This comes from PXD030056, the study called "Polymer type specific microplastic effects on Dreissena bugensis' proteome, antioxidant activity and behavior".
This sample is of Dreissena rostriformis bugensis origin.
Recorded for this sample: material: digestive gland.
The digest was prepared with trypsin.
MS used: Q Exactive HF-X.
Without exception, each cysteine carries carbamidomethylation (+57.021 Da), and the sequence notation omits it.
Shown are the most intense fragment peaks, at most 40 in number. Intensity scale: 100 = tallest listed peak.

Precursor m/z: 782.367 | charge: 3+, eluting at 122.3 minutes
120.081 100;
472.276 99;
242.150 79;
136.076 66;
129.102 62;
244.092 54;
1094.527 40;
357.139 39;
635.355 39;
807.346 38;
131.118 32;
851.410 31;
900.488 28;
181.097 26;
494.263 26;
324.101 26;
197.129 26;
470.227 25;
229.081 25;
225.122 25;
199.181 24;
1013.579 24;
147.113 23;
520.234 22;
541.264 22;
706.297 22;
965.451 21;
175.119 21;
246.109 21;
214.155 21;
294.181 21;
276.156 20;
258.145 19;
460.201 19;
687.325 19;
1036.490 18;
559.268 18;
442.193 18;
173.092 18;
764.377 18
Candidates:
- TATDAVQIFGGN(deam)GFNSEYPVEK: good
Molecular formula: C104H153N25O37; Theoretical neutral mass: 2344.0859 Da; Bonds covered: 11 of 21; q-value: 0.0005; Protein match: Medium-chain specific acyl-CoA dehydrogenase, mitochondrial (DPMN_179568, A0A9D4IKW3); Observed mass: 2344.079 Da; Stretches of unproven order: T1-A2, D4-A5, I8-F14, E17-Y18, P19-V20
Interpreted peaks: y1 (147.113), y2 (276.156), y4 (472.276), y6 (764.377), y7 (851.410), y8 (965.451), y19²⁺ (1036.490), b2 (173.092), b5 (460.201), b6 (559.268), b7 (687.325), y1-H2O (129.102), y2-H2O (258.145), y9-H2O (1094.527), b5-H2O (442.193), b6-H2O (541.264), internal PV (197.129), internal QI-CO (214.155), internal QI (242.150), imm(F) (120.081), imm(Y) (136.076)